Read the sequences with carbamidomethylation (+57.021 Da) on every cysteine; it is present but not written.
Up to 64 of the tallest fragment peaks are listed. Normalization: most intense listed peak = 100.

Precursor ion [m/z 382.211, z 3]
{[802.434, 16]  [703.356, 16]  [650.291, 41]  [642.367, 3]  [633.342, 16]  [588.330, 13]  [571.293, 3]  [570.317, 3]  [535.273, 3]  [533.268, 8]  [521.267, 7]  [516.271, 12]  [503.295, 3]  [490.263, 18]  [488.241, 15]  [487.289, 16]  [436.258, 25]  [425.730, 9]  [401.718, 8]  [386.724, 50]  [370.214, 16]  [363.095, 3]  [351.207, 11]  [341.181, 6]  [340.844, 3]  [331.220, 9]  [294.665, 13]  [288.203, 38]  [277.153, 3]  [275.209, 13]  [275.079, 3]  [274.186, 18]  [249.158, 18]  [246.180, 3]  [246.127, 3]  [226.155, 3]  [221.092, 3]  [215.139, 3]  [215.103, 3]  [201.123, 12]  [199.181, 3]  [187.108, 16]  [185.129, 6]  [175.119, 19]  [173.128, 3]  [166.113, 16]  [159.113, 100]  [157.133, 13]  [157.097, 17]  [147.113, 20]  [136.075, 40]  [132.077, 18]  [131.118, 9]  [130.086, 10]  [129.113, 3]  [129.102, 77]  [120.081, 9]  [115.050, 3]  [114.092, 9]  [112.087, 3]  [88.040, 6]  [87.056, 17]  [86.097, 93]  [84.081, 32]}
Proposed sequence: SVGVVDTPDKK 99%
Modified residues: none | Bonds covered: 7 of 10 | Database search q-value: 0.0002 | Protein match: Large ribosomal subunit protein eL28 (A0A7M7T695) | Residues: 50-60 | Species: Nasonia vitripennis | Measured neutral mass: 1143.611 Da | Stretches of unproven order: S1-V2, G3-V4, P8-D9
Fragment assignments:
y1: 147.113
y2: 275.209
y4: 487.289
y5: 588.330
y6: 703.356
y7: 802.434
y7^2: 401.718
b2: 187.108
y1-H2O: 129.102
y1-NH3: 130.086
y5-H2O: 570.317
a2: 159.113
internal PDK: 341.181
imm(K-NH3): 84.081
imm(D): 88.040

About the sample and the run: Species sampled: Nasonia vitripennis. Digestion protease: trypsin. The peptides were measured on Q Exactive HF.